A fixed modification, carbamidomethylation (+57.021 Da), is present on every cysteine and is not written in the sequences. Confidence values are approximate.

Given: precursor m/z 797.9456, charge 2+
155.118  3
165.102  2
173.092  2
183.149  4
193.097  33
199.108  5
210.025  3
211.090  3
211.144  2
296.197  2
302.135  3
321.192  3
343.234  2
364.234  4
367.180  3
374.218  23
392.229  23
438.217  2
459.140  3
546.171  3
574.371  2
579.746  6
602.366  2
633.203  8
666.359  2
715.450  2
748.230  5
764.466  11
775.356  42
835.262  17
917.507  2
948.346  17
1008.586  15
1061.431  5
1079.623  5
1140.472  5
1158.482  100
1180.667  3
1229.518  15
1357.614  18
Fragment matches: y3 (343.23), y8 (764.47), y10 (1008.59), y11 (1079.62), y12 (1180.67), b2 (173.09), b3 (302.14)
Top hit: TAELTAPFPPVGAPVK
Confidence in the match: 0.90
Formula: C75H119N17O21
Monoisotopic mass: 1593.8766 Da
Error: +0.0 ppm
Explained intensity: 10%
Source protein: Collagen alpha-1(VIII) chain (COL8A1, P27658)
Protein's organism: Homo sapiens

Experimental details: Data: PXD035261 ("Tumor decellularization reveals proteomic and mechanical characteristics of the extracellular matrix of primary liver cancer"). Material from Homo sapiens was analysed. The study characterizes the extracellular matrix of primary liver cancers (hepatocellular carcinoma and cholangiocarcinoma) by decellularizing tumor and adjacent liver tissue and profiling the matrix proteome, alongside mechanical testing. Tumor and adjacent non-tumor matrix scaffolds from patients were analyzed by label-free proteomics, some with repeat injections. Digestion protease: trypsin. Spectra were acquired by HCD fragmentation; the instrument was Orbitrap Fusion Lumos.